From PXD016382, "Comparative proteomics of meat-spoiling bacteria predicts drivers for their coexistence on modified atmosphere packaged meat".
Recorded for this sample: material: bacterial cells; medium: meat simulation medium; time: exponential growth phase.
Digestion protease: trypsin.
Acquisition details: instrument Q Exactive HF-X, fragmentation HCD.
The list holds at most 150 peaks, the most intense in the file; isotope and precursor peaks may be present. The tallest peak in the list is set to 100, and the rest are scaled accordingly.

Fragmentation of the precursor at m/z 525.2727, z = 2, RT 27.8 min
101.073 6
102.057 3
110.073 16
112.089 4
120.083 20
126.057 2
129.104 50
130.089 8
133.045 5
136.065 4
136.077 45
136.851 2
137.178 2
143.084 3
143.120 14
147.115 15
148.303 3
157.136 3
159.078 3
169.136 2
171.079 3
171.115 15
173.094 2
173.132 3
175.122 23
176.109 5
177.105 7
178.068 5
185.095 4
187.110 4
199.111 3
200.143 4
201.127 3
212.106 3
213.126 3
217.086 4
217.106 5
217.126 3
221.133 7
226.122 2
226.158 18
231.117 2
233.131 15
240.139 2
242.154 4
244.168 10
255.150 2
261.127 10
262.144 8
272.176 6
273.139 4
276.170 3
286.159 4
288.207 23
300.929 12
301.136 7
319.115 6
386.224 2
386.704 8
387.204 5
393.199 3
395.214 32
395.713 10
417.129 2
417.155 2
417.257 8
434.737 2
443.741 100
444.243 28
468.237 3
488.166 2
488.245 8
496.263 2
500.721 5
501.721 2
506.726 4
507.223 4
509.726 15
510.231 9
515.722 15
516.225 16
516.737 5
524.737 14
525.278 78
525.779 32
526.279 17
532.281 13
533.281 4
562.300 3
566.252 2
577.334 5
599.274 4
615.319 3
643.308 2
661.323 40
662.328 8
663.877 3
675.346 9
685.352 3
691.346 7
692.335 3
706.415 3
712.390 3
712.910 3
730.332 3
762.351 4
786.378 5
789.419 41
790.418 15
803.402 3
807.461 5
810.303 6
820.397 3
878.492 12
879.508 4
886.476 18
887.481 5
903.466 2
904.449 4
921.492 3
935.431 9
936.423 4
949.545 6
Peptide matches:
1. YPKEDEIR (near certain)
Theoretical neutral mass: 1048.5189 Da
Matched intensity: 52%
Cleavages seen: 6 of 7
Measured neutral mass: 1048.531 Da
Interpreted peaks: 102.057: imm(E) | 112.089: imm(R-17) | 136.077: imm(Y) | 175.122: y1 | 226.158: int(PK) | 233.131: a2 | 261.127: b2 | 288.207: y2 | 386.704: y6-17^2+ | 387.204: y6-17^2+ M+1 | 395.214: y6^2+ | 395.713: y6^2+ M+1 | 434.737: y7-18^2+ | 443.741: y7^2+ | 444.243: y7^2+ M+1 | 525.278: precursor^2+ | 525.779: precursor^2+ M+1 | 526.279: precursor^2+ M+2 | 532.281: y4 | 533.281: y4 M+1 | 599.274: int(PKEDE) | 643.308: y5-18 | 661.323: y5 | 662.328: y5 M+1 | 789.419: y6 | 790.418: y6 M+1 | 886.476: y7 | 887.481: y7 M+1